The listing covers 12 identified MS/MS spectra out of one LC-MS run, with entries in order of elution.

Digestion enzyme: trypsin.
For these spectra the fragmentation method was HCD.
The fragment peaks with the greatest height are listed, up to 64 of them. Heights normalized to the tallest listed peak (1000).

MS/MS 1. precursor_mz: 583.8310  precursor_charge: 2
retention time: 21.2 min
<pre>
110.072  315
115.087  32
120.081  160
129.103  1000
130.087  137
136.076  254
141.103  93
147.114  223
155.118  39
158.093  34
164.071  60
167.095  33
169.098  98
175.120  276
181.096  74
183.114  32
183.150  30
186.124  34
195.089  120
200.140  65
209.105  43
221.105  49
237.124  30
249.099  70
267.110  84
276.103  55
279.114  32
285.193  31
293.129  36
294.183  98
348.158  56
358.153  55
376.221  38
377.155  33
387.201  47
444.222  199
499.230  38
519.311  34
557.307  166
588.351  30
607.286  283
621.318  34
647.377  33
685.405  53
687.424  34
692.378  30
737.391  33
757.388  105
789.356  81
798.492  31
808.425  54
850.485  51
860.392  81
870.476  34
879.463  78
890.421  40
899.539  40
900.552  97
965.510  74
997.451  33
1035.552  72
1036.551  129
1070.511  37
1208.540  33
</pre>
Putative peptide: EHGALLAVGTAK
Estimated confidence: 0.90
Alternative assignments: nothing close
Fragment annotation: y1-H2O (129.103), immonium H (110.072), y1 (147.114), y1-NH3 (130.087), y10 (900.552), b2 (267.110), b2-H2O (249.099), y2-H2O (200.140), y4 (376.221), y11 2+ (519.311), b4-H2O (377.155), b7 (692.378)
Probably mixed in: KGVAATNDIFK/2 at m/z 582.32, with b2 (186.124), b3 (285.193), y2 (294.183), y6 (737.391), b8 (757.388), y7 (808.425), b9 (870.476), y8 (879.463), y10 (1035.552)

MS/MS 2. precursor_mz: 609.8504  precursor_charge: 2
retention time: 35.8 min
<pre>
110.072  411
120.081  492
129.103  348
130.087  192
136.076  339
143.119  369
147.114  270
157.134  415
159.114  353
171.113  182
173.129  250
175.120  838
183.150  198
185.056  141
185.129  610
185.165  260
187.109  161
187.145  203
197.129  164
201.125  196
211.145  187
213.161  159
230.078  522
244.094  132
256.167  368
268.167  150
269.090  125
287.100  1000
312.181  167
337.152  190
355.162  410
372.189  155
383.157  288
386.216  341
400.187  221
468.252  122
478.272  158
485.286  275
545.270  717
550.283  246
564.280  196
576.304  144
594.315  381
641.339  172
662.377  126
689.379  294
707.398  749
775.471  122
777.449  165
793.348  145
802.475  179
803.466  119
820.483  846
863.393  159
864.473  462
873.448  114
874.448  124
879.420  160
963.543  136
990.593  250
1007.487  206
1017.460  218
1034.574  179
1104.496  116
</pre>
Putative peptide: LAAVSSSLETIK
Estimated confidence: 0.90
Alternative assignments: nothing close
Fragment annotation: b2 (185.129), y8 (864.473), a2 (157.134), b3 (256.167), y1-H2O (129.103), y1 (147.114), y1-NH3 (130.087), y10 (1034.574), y9 (963.543)

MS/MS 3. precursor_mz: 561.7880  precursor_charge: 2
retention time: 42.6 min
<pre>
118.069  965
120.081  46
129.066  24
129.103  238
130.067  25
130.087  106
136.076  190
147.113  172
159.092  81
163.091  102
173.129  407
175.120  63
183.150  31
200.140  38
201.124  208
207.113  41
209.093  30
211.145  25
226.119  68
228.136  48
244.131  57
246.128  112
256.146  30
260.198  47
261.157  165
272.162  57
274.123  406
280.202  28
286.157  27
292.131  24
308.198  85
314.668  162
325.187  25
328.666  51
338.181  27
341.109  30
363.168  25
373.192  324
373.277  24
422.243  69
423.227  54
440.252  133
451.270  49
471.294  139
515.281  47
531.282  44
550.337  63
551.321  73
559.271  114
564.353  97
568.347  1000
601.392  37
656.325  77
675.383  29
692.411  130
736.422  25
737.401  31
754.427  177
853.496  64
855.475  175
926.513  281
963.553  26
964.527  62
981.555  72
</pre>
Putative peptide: EDGGYEVILK
Estimated confidence: 0.90
Alternative assignments: nothing close
Fragment annotation: y1-H2O (129.103), immonium Y (136.076), y1 (147.113), y1-NH3 (130.087), y2 (260.198), y5 (601.392), b4-H2O (341.109), y3 (373.277)

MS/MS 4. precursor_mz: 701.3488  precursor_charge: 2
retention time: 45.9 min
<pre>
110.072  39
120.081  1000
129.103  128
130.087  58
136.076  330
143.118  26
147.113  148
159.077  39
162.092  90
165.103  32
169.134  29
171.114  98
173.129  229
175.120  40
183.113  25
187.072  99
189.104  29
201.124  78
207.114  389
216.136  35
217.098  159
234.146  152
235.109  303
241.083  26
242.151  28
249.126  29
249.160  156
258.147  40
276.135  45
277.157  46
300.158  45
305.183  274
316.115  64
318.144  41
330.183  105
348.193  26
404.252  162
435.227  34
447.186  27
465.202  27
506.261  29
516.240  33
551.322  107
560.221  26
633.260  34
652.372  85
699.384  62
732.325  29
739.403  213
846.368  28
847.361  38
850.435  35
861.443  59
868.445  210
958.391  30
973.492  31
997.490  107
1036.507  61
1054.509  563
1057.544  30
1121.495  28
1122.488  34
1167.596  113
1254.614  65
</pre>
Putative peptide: FSLGEESTFVASK
Estimated confidence: 0.99
Alternative assignments: nothing close
Fragment annotation: immonium F (120.081), y10 (1054.509), a2 (207.114), b2 (235.109), y3 (305.183), int. SL-CO (173.129), y7 (739.403), y8 (868.445), y4 (404.252), b2-H2O (217.098), y2 (234.146), y1 (147.113), y1-H2O (129.103), y11 (1167.596), y5 (551.322), y9 (997.490), b3-H2O (330.183), int. GE (187.072), int. LG (171.114), y6 (652.372), int. SL (201.124), int. GEE (316.115), y10-H2O (1036.507), y1-NH3 (130.087), int. LGE (300.158), int. SLG (258.147), int. AS (159.077), y8-H2O (850.435), y2-H2O (216.136), int. STFV (435.227), int. TF (249.126), b7-H2O (732.325), int. ESTF (465.202), b3 (348.193), int. LG-CO (143.118), int. SL-H2O (183.113)

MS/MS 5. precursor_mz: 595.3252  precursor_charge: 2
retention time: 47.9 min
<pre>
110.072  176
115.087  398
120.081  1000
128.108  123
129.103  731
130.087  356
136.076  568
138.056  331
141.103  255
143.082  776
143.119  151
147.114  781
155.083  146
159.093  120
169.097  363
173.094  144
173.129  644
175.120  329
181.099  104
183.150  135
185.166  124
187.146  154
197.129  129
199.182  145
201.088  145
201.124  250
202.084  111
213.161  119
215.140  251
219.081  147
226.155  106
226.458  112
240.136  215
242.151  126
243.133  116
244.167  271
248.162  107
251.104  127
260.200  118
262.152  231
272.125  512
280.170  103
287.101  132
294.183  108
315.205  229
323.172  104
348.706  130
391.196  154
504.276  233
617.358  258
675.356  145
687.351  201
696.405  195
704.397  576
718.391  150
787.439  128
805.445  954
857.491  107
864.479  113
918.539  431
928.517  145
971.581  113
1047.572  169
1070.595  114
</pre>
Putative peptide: AAELTSLLESR
Estimated confidence: 0.99
Alternative assignments: nothing close
Fragment annotation: y7 (805.445), b2 (143.082), y6 (704.397), b3 (272.125), a2 (115.087), y1 (175.120), y4 (504.276), y2 (262.152), y9 (1047.572), y3 (391.196), y7-H2O (787.439)

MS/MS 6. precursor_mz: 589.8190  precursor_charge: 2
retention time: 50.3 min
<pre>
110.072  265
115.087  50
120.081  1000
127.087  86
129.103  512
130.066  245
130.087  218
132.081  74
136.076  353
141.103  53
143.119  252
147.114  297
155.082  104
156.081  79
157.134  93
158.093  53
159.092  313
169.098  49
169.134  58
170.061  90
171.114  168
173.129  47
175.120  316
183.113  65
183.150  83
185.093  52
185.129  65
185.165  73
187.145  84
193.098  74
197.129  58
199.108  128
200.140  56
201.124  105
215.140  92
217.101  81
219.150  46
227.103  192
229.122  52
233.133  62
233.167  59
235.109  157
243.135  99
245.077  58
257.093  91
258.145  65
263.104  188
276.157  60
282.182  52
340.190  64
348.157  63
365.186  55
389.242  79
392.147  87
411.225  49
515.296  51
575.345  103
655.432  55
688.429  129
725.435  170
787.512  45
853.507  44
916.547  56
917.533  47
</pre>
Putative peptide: FDEVISVIEK
Estimated confidence: 0.99
Alternative assignments: nothing close
Fragment annotation: immonium F (120.081), y1-H2O (129.103), y1 (147.114), y1-NH3 (130.087), b2 (263.104), a2 (235.109), y6 (688.429), y5 (575.345), b3 (392.147), y3 (389.242), y2-H2O (258.145), y2 (276.157), y8 (916.547)

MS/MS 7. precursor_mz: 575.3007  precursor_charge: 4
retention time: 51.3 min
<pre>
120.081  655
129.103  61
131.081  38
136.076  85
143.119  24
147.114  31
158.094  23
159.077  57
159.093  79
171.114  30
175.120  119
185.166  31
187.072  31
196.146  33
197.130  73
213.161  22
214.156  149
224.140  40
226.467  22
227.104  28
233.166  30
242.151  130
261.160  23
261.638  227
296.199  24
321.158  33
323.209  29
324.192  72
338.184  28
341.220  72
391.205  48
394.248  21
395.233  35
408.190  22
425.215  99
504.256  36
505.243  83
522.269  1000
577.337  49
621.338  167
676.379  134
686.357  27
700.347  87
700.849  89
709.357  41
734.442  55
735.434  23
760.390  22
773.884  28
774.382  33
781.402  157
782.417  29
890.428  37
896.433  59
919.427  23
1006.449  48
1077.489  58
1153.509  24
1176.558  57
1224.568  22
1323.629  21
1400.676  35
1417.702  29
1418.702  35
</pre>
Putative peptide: QLVASGKPESFSGEFLVPSYR
Estimated confidence: 0.90
Alternative assignments: nothing close
Fragment annotation: y4 (522.269), immonium F (120.081), y4 2+ (261.638), y5 (621.338), a2 (214.156), b2 (242.151), y1 (175.120), y3 (425.215), b14-H2O 2+ 13C (700.849), b14-H2O 2+ (700.347), immonium Y (136.076), y4-NH3 (505.243), int. VP (197.130), b3-NH3 (324.192), b3 (341.220), int. AS (159.077), b14 2+ (709.357), b2-H2O (224.140), int. AS-CO (131.081), y4-H2O (504.256), b14 13C (1418.702), b4-NH3 (395.233), b14-NH3 (1400.676), y2-NH3 (321.158), b15-NH3 2+ (774.382), int. LV-CO (185.166), int. GE (187.072), int. VA (171.114), int. FL-CO (233.166), b14 (1417.702), b3-H2O (323.209), y2 (338.184), b15-H2O 2+ (773.884), int. PE (227.104), y19 3+ (686.357), int. VA-CO (143.119), y1-NH3 (158.094), int. FL (261.160), y3-NH3 (408.190), int. LV (213.161), b4-H2O (394.248)

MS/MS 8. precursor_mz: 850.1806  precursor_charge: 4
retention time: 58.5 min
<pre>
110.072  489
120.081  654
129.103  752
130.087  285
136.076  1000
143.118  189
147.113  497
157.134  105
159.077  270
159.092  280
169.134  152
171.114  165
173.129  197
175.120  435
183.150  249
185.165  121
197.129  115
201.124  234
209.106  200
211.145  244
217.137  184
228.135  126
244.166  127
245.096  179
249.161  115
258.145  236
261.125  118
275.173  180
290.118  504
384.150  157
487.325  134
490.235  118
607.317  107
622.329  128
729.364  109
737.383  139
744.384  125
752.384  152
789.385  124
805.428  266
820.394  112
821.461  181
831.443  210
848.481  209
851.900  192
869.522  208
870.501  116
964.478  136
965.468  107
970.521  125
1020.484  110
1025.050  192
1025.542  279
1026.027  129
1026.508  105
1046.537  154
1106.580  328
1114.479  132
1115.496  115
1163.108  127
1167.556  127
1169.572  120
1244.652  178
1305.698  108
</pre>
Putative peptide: TGMLSTVGYYIYGDNKLESPHTTPDAVLVQK
Estimated confidence: 0.90
Alternative assignments: nothing close
Fragment annotation: immonium Y (136.076), y1-H2O (129.103), b3 (290.118), y1 (147.113), immonium H (110.072), y20 2+ (1106.580), y1-NH3 (130.087), y19 2+ 13C (1025.542), b2 (159.077), y2-NH3 (258.145), y8 (869.522), y19 2+ (1025.050), y2 (275.173), y22 2+ (1244.652), y14-H2O 2+ (752.384), y4 (487.325), y4 2+ (244.166), y21 2+ (1163.108), b5 (490.235), b8-H2O (729.364), y12 (1305.698)

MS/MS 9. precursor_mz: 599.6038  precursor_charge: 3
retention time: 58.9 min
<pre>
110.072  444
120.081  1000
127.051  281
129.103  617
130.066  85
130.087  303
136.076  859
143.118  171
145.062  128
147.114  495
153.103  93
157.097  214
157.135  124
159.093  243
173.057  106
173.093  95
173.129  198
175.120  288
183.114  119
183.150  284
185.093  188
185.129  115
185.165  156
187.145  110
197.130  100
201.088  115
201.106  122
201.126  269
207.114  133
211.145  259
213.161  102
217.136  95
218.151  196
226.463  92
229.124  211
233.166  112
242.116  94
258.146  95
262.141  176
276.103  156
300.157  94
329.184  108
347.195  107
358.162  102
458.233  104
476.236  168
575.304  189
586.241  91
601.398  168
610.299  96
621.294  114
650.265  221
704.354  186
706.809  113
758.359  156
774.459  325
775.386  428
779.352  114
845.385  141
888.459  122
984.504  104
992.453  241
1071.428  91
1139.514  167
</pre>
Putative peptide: GDPSGMLFFSHMVEDK
Estimated confidence: 0.99
Alternative assignments: nothing close
Fragment annotation: immonium F (120.081), y1-H2O (129.103), y1 (147.114), immonium H (110.072), y1-NH3 (130.087), y8 (992.453), y2 (262.141), y9 (1139.514), int. SGM (276.103), y6 (758.359), y7 (845.385), a2 (145.062), y5 (621.294), b2 (173.057), a3 (242.116)

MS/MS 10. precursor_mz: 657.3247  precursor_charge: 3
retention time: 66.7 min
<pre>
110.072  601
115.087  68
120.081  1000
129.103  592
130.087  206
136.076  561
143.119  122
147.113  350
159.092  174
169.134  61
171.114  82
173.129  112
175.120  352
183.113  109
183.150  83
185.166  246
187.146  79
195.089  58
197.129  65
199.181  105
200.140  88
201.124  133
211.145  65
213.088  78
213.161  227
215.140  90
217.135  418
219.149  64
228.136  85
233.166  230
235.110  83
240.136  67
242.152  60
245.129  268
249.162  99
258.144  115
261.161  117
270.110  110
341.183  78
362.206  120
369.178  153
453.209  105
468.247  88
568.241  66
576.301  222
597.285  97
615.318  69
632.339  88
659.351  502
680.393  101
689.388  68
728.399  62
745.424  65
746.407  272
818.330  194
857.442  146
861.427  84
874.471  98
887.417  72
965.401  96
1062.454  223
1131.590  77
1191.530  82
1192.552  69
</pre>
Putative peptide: VLVPDGVVEPFSYDYDR
Estimated confidence: 0.99
Alternative assignments: nothing close
Fragment annotation: immonium F (120.081), immonium Y (136.076), y1 (175.120), a2 (185.166), b2 (213.161), y8 (1062.454), y6 (818.330), int. VPDG (369.178), int. PDG (270.110), y3 (453.209), b7 (680.393), int. PDGVVE (597.285), y7 (965.401), int. PDGVV (468.247), y4 (568.241)

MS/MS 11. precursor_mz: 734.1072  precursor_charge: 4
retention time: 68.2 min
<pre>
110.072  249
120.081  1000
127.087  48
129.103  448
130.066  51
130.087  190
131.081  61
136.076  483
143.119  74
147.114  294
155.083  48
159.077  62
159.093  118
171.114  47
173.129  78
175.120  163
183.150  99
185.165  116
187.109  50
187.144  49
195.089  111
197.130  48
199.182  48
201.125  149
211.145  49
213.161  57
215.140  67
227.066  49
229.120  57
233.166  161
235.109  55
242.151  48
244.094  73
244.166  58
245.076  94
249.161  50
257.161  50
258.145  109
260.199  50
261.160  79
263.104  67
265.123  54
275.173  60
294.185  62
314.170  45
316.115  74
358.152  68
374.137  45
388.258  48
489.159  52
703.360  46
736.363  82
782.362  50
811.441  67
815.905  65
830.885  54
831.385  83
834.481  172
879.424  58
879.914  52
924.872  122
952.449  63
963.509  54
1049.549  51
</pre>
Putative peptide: QDFDEAMAQYIHTIGHLEPSYVIQK
Estimated confidence: 0.90
Alternative assignments: nothing close
Fragment annotation: immonium F (120.081), immonium Y (136.076), y1-H2O (129.103), y1 (147.114), immonium H (110.072), y1-NH3 (130.087), y7 (834.481), int. VI-CO (185.165), int. GH (195.089), y2-NH3 (258.145), int. DE (245.076), int. DEA (316.115), int. IG-CO (143.119), b2 (244.094), int. TI (215.140), int. DF (263.104), y14 2+ (811.441), y2 (275.173), y4 2+ (244.166), int. VI (213.161), int. DF-CO (235.109), y8 (963.509), b4-NH3 (489.159), y2-H2O (257.161), b2-NH3 (227.066), int. TI-CO (187.144), y3 (388.258), int. IQ (242.151), int. TI-H2O (197.130), int. IG (171.114), b3-NH3 (374.137)

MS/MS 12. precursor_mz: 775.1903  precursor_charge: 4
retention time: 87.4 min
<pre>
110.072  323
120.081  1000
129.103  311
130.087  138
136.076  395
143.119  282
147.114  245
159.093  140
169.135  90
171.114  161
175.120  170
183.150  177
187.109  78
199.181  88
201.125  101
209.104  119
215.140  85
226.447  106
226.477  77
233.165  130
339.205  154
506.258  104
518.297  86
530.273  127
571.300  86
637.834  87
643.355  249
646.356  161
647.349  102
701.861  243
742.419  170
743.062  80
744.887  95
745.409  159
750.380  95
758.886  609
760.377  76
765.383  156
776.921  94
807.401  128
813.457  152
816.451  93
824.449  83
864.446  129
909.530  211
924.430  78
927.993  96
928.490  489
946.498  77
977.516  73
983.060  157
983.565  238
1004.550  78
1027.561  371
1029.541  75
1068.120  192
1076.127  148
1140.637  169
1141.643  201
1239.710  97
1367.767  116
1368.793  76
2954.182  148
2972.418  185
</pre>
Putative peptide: ATLQLAEIKHARLAMVAFLGFAVQAAATGK
Estimated confidence: 0.90
Alternative assignments: nothing close
Fragment annotation: immonium F (120.081), immonium H (110.072), y1-H2O (129.103), y1 (147.114), b18 2+ 13C (983.565), b17 2+ (909.530), b21 2+ (1141.643), b20 2+ (1068.120), y7 (646.356), b18 2+ (983.060), y1-NH3 (130.087), y9 (816.451), y6 (518.297), y2-NH3 (187.109), y10-NH3 (946.498)